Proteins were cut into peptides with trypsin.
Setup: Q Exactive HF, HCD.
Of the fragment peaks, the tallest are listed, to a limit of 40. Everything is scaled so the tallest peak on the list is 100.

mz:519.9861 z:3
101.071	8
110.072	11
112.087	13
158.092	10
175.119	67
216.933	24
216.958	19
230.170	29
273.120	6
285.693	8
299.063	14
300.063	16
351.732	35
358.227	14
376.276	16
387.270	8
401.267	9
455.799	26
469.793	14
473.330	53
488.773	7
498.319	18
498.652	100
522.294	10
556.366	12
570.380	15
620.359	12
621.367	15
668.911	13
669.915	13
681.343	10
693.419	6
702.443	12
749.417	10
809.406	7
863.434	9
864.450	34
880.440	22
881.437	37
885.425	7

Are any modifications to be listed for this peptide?
Yes. The peptide carries the following: a TMT 6/10/11-plex tag on the N-terminus, a TMT 6/10/11-plex tag on K1, oxidation on M5 and a TMT 6/10/11-plex tag on K7.

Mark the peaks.
376.276 -> y1, 473.330 -> y2, 620.359 -> y3, 702.443 -> b2, 351.732 -> b2++, 401.267 -> b3++, 469.793 -> b4++, 556.366 -> y3-CH4SO, 693.419 -> y4-CH4SO, 498.652 -> prec-CH4SO+++, 110.072 -> Imm-H, 230.170 -> cleaved tag

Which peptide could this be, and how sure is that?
{"[TMT6plex]-K[TMT6plex]DVHM[Oxidation]PK[TMT6plex]": 0.99}

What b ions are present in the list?
b2, b3 and b4.

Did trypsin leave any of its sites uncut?
1 missed, following K1.